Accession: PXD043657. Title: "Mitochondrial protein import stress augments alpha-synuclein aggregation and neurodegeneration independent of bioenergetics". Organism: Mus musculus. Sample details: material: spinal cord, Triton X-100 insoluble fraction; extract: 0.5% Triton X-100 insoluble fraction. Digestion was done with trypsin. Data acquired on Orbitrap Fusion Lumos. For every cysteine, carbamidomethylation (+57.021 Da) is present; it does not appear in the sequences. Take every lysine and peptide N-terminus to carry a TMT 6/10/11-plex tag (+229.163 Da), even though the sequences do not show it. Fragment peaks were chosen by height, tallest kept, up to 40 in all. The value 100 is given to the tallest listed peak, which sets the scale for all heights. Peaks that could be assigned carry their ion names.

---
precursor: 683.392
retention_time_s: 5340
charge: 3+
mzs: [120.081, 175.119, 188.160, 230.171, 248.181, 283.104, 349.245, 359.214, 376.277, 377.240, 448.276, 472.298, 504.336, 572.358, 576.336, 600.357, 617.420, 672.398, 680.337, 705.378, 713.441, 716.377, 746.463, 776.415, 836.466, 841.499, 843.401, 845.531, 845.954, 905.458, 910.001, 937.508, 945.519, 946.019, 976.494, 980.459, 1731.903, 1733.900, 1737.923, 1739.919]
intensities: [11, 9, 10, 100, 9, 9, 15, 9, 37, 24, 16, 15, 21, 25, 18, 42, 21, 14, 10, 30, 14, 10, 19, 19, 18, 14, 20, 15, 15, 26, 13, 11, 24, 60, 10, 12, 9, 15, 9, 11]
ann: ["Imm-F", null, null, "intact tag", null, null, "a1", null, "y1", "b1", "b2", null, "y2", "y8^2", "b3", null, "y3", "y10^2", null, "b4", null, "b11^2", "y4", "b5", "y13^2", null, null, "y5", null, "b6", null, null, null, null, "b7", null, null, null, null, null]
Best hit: FAQEAEAARVELQK [confident]
Theoretical neutral mass: 2047.1468 Da
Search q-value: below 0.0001
Residues whose order the peaks leave open: A8-R9